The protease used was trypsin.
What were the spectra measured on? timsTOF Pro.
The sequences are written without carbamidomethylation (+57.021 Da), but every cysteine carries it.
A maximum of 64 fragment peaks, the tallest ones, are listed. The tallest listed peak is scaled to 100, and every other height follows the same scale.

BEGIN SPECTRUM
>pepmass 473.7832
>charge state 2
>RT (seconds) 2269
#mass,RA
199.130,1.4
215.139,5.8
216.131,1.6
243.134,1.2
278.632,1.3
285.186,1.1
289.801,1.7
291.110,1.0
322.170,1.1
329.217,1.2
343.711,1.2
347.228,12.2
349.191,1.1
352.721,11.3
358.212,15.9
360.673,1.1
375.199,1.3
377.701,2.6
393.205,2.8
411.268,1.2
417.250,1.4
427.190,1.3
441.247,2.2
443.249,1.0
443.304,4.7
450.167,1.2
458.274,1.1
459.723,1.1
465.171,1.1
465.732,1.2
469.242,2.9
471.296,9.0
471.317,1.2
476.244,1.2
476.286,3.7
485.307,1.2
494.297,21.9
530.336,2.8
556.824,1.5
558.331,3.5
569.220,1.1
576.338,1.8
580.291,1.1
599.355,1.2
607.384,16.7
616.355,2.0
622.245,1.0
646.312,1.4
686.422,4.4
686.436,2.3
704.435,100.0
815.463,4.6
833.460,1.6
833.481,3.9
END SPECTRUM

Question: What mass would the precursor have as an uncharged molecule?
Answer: It is 945.552 Da, since (m/z − 1.00728) × 2 gives that value.

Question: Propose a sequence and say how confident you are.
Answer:
- LEPLFLSK (prob. 0.99)

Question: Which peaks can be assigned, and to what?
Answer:
215.139	a2
216.131	y2-18
243.134	b2
329.217	y3-18
343.711	y6-18^2
347.228	y3
352.721	y6^2
358.212	internal-PLF
417.250	y7^2
471.296	internal-PLFL
476.286	y4-18
494.297	y4
558.331	internal-PLFLS
607.384	y5
686.422	y6-18
704.435	y6
815.463	y7-18
833.481	y7

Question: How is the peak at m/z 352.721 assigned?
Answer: That peak, m/z 352.721, is y6^2: the last 6 residues (PLFLSK), charge 2+.

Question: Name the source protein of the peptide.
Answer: Glucosyltransferase (CCNA_00501, A0A0H3C602), residues 440 to 447.